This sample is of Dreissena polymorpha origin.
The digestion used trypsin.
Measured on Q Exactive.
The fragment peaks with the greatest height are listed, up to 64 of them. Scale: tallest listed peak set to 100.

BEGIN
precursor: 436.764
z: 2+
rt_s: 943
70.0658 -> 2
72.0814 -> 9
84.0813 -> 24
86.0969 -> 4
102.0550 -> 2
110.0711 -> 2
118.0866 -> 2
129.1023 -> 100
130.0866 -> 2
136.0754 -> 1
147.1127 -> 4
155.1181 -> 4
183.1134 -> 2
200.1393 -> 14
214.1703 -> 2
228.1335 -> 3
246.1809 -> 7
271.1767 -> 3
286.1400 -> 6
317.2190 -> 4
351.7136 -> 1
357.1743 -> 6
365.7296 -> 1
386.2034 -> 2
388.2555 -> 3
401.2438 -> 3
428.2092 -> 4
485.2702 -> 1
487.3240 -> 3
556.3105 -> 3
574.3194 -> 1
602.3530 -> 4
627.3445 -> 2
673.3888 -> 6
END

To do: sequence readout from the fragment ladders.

With m/z 436.764 and charge 2+, the precursor has a neutral mass of 871.513 Da.

y series, reading in from the C-terminus, initial value water plus a proton (19.018):
y1 118.0866: +99.0688 = V
y2 246.1809: +128.0943 = K
y3 317.2190: +71.0381 = A
y4 388.2555: +71.0365 = A
y5 487.3240: +99.0685 = V
y6 602.3530: +115.0290 = D
y7 673.3888: +71.0358 = A
Gap between the last y ion and the whole peptide (MH+): 199.13 = possibly A + K (order not shown)

With a proton (1.007) as the starting point, the b ladder from the N-terminus reads:
b2 200.1393: +199.1320 = possibly A + K (order not shown)
b3 271.1767: +71.0374 = A
b4 386.2034: +115.0267 = D
b5 485.2702: +99.0668 = V
b6 556.3105: +71.0403 = A
b7 627.3445: +71.0340 = A
(MH+ - H2O) less the final b ion: 227.17 = possibly K + V (order not shown)

Combined: <199.1320>ADVAAKV. These steps give only the mass of each gap.

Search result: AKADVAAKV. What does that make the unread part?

199.1320 = AK (calculated 199.132)
The peptide's calculated mass is 871.513 Da.

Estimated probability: 99%
Fragment ions:
84.0813 → Imm-K-NH3
200.1393 → b2
72.0814 → Imm-V
246.1809 → y2
357.1743 → int. ADVA
673.3888 → y7
286.1400 → int. ADV
602.3530 → y6
317.2190 → y3
271.1767 → b3
487.3240 → y5
388.2555 → y4
401.2438 → y8²⁺
556.3105 → b6
183.1134 → b2-NH3
386.2034 → b4
627.3445 → b7
118.0866 → y1
485.2702 → b5